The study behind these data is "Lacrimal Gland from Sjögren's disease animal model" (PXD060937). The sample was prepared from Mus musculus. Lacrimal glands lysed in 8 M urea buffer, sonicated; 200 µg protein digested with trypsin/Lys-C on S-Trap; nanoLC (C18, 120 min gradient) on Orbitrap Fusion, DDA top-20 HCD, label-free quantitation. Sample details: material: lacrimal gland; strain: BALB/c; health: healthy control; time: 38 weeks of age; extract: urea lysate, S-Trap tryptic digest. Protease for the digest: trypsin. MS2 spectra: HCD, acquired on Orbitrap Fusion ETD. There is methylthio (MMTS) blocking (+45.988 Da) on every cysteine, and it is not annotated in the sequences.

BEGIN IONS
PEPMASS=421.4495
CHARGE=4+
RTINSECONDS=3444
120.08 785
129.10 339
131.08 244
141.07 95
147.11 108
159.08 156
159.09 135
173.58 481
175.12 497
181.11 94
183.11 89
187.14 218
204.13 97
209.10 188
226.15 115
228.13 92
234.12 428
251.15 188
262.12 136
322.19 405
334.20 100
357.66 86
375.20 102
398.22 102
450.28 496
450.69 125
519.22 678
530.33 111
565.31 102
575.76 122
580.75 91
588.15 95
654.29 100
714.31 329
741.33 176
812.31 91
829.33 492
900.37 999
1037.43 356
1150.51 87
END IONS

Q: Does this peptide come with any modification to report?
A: No modifications to list.

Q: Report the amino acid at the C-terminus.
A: Arginine, written R.

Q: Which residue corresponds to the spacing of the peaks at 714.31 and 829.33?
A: Between the peaks lies a gap of 115.02, matching aspartate (D), for which the residue mass is 115.03.

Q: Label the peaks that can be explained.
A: 175.12 -> y1 +R | 322.19 -> y2 +F | 450.28 -> y3 +K | 565.31 -> y4 +D | 714.31 -> y5 +C | 357.66 -> y5++ | 829.33 -> y6 +D | 900.37 -> y7 +A | 450.69 -> y7++ | 1037.43 -> y8 +H | 519.22 -> y8++ | 1150.51 -> y9 +L | 575.76 -> y9++ | 159.08 -> b2 +GT | 812.31 -> y6-NH3 | 141.07 -> b2-H2O | 131.08 -> a2 | 181.11 -> internal HA-CO | 209.10 -> internal HA | 228.13 -> internal IN | 234.12 -> internal NF-CO | 251.15 -> internal LH | 262.12 -> internal NF | 375.20 -> internal INF | 398.22 -> internal FLH | 120.08 -> imm(F)

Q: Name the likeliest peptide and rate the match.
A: GTINFLHADCDKFR (99%)

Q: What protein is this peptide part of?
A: Endoplasmic reticulum resident protein 44 (Erp44, Q9D1Q6), residues 292 to 305.

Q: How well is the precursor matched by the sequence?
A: Error -0.9 ppm vs. calculated m/z 421.4499.

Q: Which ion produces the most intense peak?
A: m/z 900.37 is identified as y7, representing the last 7 residues (ADCDKFR), charge 1+.

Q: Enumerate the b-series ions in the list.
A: b2.